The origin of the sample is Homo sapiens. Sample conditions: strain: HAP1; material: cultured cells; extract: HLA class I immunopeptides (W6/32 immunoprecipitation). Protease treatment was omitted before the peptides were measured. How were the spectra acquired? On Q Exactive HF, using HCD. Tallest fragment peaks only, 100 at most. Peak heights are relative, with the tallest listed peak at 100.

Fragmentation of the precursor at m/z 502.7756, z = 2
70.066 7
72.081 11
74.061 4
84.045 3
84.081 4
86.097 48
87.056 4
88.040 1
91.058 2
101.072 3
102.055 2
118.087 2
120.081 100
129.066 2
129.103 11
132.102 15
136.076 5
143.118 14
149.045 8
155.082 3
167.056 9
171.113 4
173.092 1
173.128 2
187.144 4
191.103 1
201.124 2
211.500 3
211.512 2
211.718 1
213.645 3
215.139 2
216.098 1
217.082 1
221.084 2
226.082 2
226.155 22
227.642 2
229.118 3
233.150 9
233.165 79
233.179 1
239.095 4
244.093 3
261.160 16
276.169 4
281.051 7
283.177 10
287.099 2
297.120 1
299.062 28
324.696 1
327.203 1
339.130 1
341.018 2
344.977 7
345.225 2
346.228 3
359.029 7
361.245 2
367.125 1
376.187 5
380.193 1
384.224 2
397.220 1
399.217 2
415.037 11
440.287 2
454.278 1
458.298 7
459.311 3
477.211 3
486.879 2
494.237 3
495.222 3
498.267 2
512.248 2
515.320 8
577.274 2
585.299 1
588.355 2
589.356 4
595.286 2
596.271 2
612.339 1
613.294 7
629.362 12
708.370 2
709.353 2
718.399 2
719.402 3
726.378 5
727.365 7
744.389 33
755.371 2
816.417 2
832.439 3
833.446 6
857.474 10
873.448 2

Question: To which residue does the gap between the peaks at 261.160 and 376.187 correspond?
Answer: Measured gap 115.027 versus residue mass 115.027: a match to aspartate (D).

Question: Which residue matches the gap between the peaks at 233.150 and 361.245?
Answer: Delta = 128.095; match: lysine (K) (residue mass 128.095).

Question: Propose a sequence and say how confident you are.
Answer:
- FLDNGPKTI, 0.99

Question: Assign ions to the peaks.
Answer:
- y1, 132.102
- y2, 233.150
- y3, 361.245
- y4, 458.298
- y5, 515.320
- y6, 629.362
- y7, 744.389
- y8, 857.474
- b2, 261.160
- b3, 376.187
- b8, 873.448
- y2-H2O, 215.139
- y4-H2O, 440.287
- y6-NH3, 612.339
- y7-H2O, 726.378
- y7-NH3, 727.365
- b7-NH3, 755.371
- a2, 233.165
- int. GP, 155.082
- int. LD-CO, 201.124
- int. PK, 226.155
- int. LD, 229.118
- int. GPK, 283.177
- int. DNG, 287.099
- int. PKT, 327.203
- int. GPKT, 384.224
- int. NGPK, 397.220
- Imm-P, 70.066
- Imm-T, 74.061
- Imm-K-NH3, 84.081
- Imm-L/I, 86.097
- Imm-N, 87.056
- Imm-D, 88.040
- Imm-F, 120.081

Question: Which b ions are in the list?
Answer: b2, b3 and b8.